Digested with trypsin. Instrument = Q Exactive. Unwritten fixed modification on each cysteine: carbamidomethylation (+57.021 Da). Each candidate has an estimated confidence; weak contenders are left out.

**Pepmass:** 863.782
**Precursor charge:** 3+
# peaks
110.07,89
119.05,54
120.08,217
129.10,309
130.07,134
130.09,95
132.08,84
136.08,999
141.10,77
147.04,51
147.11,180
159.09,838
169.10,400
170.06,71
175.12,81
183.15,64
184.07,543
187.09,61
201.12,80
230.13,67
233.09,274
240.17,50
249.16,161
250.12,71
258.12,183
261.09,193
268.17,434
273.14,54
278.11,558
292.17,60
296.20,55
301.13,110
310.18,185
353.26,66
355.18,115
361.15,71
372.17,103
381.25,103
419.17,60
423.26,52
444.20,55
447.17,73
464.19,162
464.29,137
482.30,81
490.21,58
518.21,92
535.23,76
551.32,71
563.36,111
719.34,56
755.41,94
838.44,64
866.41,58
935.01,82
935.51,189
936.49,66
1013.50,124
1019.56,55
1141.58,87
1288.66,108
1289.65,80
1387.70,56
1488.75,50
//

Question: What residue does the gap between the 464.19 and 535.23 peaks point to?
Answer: The spacing comes out at 71.04. That corresponds to alanine (A), residue mass 71.04.

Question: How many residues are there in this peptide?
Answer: 22 residues in total.

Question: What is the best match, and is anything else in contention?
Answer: {"YNWAWPAVLTVFKEEGFGALYK": "99%"}

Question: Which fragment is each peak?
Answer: 136.08 = Imm-Y, 159.09 = Imm-W, 278.11 = b2, 268.17 = int. PAV, 169.10 = int. PA, 129.10 = y1-H2O, 120.08 = Imm-F, 261.09 = b2-NH3, 310.18 = y2, 258.12 = int. WA, 147.11 = y1, 464.19 = b3, 1013.50 = y9, 355.18 = int. AWP, 301.13 = int. NW, 1288.66 = y11, 372.17 = int. NWA, 381.25 = int. PAVL, 130.09 = y1-NH3, 755.41 = y7, 518.21 = b4-NH3, 935.01 = y17++, 482.30 = int. PAVLT, 201.12 = int. TV, 141.10 = int. PA-CO, 535.23 = b4, 447.17 = b3-NH3, 250.12 = a2, 551.32 = y5, 230.13 = int. WA-CO, 292.17 = y2-H2O, 444.20 = int. WAW, 273.14 = int. NW-CO, 423.26 = y3

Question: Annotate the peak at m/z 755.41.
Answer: The peak at m/z 755.41 is y7: the last 7 residues (GFGALYK), charge 1+.